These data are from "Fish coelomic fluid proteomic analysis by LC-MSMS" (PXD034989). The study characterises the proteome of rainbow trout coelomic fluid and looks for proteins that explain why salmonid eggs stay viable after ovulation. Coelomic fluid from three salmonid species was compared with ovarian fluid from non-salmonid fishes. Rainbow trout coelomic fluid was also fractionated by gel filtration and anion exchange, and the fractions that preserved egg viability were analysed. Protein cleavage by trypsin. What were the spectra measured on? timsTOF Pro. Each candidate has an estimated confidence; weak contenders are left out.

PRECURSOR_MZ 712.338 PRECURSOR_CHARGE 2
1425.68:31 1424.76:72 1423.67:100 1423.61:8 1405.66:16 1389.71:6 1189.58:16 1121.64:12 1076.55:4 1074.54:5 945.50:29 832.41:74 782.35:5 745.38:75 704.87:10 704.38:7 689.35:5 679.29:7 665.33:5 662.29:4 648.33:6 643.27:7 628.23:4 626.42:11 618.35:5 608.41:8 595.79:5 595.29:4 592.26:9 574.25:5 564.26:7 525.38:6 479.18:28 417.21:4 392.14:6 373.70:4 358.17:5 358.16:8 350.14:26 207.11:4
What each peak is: 648.33: y5 | 745.38: y6 | 832.41: y7 | 945.50: y8 | 1074.54: y9 | 595.29: y10++ | 350.14: b3 | 479.18: b4 | 592.26: b5 | 679.29: b6 | 574.25: b5-H2O | 207.11: a2 | 564.26: a5 | 1423.67: prec | 358.16: internal DEL | 392.14: internal FDE | 595.79: y10++ iso1
Best candidate: SFDELSPEESKR
Confidence: 99%
Other possibilities: none close
PTMs: none
Calculated mass: 1422.6627 Da
Matched intensity: 61%
Bonds covered: 6 of 11
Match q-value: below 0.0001
Protein: Calumenin a (LOC110490194, A0A8K9WRK0)
Residues: 64-75
Residues whose order the peaks leave open: S1-F2, E8-R12